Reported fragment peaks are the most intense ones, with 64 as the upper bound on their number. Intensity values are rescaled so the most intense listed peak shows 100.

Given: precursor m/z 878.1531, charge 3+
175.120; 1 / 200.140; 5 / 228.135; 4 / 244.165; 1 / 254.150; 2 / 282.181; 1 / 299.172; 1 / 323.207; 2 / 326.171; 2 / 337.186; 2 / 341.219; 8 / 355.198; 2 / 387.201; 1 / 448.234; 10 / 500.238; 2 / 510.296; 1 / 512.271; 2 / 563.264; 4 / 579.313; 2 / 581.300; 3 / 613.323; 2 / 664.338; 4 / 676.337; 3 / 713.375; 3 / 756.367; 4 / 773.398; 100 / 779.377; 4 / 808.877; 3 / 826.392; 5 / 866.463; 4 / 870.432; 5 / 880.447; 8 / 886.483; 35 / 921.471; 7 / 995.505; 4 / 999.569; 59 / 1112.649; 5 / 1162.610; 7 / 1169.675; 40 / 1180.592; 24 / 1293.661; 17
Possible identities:
1) NLLPGVTPETALEQGILLPLDIC[Carbamidomethyl]R 90%
Elemental formula: C117H198N30O36S | Precursor mass error: +2.6 ppm | Intensity explained: 72% | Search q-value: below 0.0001 | Source protein: Rhoptry kinase family protein ROP19A (TGVEG_242240, V4Z6M1) | Residues: 163-186
Marked peaks: 175.120 [y1]; 200.140 [a2]; 228.135 [b2]; 254.150 [internal PGV]; 299.172 [internal QGI]; 323.207 [b3-H2O]; 326.171 [internal PLD]; 341.219 [b3]; 355.198 [internal PGVT]; 387.201 [y6++]; 448.234 [y3]; 512.271 [internal PETAL]; 563.264 [y4]; 756.367 [y6-NH3]; 773.398 [y6]; 886.483 [y7]; 999.569 [y8]; 1112.649 [y9]; 1169.675 [y10]

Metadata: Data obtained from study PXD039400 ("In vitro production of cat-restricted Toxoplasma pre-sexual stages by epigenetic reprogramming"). Species in the dataset: Homo sapiens and Toxoplasma gondii RH. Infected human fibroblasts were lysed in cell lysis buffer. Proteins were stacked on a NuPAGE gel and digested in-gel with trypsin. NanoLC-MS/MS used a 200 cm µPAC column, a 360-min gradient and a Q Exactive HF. Digestion of the proteins employed trypsin. Source instrument: Q Exactive HF.